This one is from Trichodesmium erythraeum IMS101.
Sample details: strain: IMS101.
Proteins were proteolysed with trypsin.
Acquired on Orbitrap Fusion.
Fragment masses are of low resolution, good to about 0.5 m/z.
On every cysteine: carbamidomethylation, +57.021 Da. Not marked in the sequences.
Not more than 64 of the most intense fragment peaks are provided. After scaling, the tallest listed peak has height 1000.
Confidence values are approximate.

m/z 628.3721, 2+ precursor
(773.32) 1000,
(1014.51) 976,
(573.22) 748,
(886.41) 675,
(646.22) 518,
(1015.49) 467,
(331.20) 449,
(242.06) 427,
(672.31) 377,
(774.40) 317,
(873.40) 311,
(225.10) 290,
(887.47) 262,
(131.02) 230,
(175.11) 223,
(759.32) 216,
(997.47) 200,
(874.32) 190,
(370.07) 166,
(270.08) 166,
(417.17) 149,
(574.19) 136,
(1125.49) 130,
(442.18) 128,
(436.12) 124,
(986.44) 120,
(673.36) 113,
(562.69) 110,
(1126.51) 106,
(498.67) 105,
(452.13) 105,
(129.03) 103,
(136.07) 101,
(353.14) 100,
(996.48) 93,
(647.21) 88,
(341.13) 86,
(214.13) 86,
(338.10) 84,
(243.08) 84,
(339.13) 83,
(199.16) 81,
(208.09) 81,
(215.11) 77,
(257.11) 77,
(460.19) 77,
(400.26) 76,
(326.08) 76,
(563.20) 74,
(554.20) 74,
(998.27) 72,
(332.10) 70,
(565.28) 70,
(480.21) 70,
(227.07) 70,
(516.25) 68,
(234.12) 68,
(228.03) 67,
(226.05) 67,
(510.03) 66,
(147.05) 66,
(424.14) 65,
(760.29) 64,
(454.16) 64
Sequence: LQQLTVGVLER (near certain)
Mods: none
Molecular formula: C55H98N16O17
Matched intensity: 61%
Bond coverage: 8 of 10
Protein's organism: Trichodesmium erythraeum
Measured neutral mass: 1254.730 Da
Fragment matches:
y1	175.11
y3	417.17
y4	516.25
y5	573.22
y6	672.31
y7	773.32
y8	886.41
y9	1014.51
b2	242.06
b3	370.07
y3-NH3	400.26
y9-H2O	996.48
y9-NH3	997.47
y9-H2O++	498.67
y10-NH3	1125.49
y10-H2O++	562.69
b2-NH3	225.10
b3-NH3	353.14
a2	214.13
y5 iso1	574.19
y6 iso1	673.36
y7 iso1	774.40
y8 iso1	887.47
y9 iso1	1015.49
y10-NH3 iso1	1126.51